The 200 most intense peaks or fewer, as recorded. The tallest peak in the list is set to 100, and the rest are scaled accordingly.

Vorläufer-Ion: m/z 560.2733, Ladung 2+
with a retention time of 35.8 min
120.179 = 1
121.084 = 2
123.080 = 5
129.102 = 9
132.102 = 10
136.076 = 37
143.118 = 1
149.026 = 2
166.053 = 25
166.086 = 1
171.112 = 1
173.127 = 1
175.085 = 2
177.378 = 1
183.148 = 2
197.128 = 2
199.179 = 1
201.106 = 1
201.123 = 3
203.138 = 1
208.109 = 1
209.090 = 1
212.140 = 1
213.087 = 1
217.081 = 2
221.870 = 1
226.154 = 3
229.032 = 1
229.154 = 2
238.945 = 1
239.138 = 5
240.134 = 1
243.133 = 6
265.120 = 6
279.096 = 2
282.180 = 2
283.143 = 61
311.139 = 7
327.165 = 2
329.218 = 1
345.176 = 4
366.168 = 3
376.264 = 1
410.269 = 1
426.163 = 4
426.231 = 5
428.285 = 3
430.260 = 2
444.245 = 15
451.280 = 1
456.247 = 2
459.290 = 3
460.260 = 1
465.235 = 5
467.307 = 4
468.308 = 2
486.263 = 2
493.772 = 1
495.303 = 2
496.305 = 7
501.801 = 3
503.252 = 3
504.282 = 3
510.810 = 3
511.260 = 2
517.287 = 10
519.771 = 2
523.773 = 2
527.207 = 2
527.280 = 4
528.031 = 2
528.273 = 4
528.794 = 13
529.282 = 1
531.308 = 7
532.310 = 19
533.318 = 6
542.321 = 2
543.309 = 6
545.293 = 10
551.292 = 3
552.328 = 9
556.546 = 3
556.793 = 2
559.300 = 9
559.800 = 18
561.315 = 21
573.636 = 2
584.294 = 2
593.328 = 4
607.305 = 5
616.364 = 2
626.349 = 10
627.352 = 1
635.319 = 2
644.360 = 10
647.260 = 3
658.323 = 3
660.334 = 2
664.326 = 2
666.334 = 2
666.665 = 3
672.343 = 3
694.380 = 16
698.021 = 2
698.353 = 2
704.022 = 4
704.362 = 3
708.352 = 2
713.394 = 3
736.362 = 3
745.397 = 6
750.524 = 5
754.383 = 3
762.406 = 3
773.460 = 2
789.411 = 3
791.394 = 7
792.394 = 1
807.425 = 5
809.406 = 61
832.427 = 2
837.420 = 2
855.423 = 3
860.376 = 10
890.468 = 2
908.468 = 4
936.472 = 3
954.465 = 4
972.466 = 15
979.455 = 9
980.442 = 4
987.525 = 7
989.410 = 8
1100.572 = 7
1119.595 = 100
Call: FYDTKVTVM(ox)
Posterior probability: 99%
Monoisotopic mass: 1118.5318 Da | Explained intensity: 38% | Cleavages seen: 8 of 8 | Source protein: Probable E3 ubiquitin-protein ligase HECTD4 (HECTD4, Q9Y4D8) | Residues: 3559-3567 | Taxon: Homo sapiens | Measured neutral mass: 1118.532 Da | Order not fixed by the main ion series: none
Fragment matches:
| m/z | ion |
|---|---|
| 166.053 | y1 |
| 265.120 | y2 |
| 366.168 | y3 |
| 465.235 | y4 |
| 593.328 | y5 |
| 694.380 | y6 |
| 809.406 | y7 |
| 972.466 | y8 |
| 311.139 | b2 |
| 426.163 | b3 |
| 527.207 | b4 |
| 754.383 | b6 |
| 855.423 | b7 |
| 201.123 | y2-64 |
| 791.394 | y7-18 |
| 908.468 | y8-64 |
| 954.465 | y8-18 |
| 736.362 | b6-18 |
| 837.420 | b7-18 |
| 936.472 | b8-18 |
| 283.143 | a2 |
| 528.273 | precursor-64^2+ |
| 327.165 | internal DTK-18 |
| 329.218 | internal TKV |
| 345.176 | internal DTK |
| 428.285 | internal KVTV |
| 444.245 | internal DTKV |
| 136.076 | Y immonium |
| 792.394 | y7-18 iso1 |

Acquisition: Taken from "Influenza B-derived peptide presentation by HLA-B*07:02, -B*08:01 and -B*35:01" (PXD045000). The sample was sourced from Homo sapiens. Experimental condition: strain: C1R.B*07:02; material: B-lymphoblastoid cells; genotype: transfected with HLA-B*07:02; treatment: uninfected; extract: HLA class I peptides immunopurified with W6/32 antibody; fraction: pool 7. A protease was not used on the sample before the peptides were measured. The experiment used Q Exactive as its mass spectrometer.